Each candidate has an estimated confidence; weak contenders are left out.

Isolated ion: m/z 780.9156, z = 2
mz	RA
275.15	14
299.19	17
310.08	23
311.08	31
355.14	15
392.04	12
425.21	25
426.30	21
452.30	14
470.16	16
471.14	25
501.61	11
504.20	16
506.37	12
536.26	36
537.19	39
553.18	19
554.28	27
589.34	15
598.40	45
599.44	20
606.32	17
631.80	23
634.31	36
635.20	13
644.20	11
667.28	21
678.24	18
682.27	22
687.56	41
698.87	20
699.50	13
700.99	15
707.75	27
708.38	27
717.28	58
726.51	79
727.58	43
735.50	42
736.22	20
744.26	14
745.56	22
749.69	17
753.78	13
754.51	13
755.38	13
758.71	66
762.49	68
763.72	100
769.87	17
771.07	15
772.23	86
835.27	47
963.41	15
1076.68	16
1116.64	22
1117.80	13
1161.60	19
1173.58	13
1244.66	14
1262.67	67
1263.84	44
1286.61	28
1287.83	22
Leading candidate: (cam)-LQTC(cam)C(cam)DKPLLKK
Certainty: 70%
Other possibilities: another sequence or form 30%
Observed mass: 1559.817 Da
Matched peaks: y(2) (275.15), b(2) (299.19), y(5) (598.40), y(5) iso1 (599.44), y(10)++ (631.80), y(6) (726.51), y(6) iso1 (727.58), precursor-H2O++ (772.23), b(6) (835.27), b(7) (963.41), y(9) (1161.60), b(9) (1173.58), y(10)-H2O (1244.66), y(10) (1262.67), y(10) iso1 (1263.84), b(10) (1286.61)

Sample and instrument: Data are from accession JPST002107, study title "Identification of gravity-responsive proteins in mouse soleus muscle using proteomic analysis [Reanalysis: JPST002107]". Source organism: Mus musculus. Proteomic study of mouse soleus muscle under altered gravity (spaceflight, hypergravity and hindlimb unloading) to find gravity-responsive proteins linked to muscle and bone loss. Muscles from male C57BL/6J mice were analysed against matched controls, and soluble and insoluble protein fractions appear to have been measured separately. The digest was prepared with trypsin. MS instrument: LTQ Orbitrap Elite | fragmentation: CID. Fragments were measured at unit resolution, so match them within 0.5 m/z.